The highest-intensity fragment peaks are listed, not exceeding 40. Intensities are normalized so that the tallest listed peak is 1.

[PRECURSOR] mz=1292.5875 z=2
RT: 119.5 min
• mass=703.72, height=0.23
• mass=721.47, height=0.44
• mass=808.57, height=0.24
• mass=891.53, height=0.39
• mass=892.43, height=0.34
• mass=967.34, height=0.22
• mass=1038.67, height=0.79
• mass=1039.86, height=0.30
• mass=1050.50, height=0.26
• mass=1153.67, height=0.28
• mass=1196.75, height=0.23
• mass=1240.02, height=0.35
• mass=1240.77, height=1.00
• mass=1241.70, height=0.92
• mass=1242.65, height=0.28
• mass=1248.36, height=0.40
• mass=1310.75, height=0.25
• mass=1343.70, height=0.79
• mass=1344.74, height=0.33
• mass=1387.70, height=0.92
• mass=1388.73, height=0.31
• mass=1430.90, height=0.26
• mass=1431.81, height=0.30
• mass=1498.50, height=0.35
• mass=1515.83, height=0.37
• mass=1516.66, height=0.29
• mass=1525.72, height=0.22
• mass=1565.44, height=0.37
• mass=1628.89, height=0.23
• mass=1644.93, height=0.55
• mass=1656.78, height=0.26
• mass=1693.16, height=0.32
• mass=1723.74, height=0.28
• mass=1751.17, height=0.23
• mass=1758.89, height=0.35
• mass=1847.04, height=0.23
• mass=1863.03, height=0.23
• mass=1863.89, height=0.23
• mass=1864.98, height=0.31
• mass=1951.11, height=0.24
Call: TAEVFDYLEQFSDFGLSGN[Deamidated]SDLK via the M+1 peak
Probability: 0.75
Not ruled out: TAEVFDYLEQ[Deamidated]FSDFGLSGN[Deamidated]SDLK (confidence 0.15)
Measured neutral mass: 2583.160 Da (M+1 peak)
Fragment assignments for the first candidate:
ion	m/z
y7	721.47
b7-H2O	808.57
y9	891.53
y10	1038.67
y10 isotope	1039.86
b9-H2O	1050.50
y11	1153.67
b10	1196.75
y12	1240.77
y12 isotope	1241.70
b11	1343.70
b11 isotope	1344.74
y13	1387.70
y13 isotope	1388.73
b12	1430.90
y14	1515.83
y14 isotope	1516.66
y15	1644.93
b16	1863.03
b16 isotope	1863.89

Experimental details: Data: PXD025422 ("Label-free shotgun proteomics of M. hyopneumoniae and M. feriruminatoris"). The study covers Mesomycoplasma hyopneumoniae 232 and Mycoplasma feriruminatoris. Recorded for this sample: strain: 232; material: cells; medium: Hayflick medium without glucose with 0.5% sodium pyruvate; time: 48 h growth. Digestion enzyme: trypsin. Acquired on LTQ Orbitrap Velos with CID. Expect fragment mass errors of up to 0.5 m/z.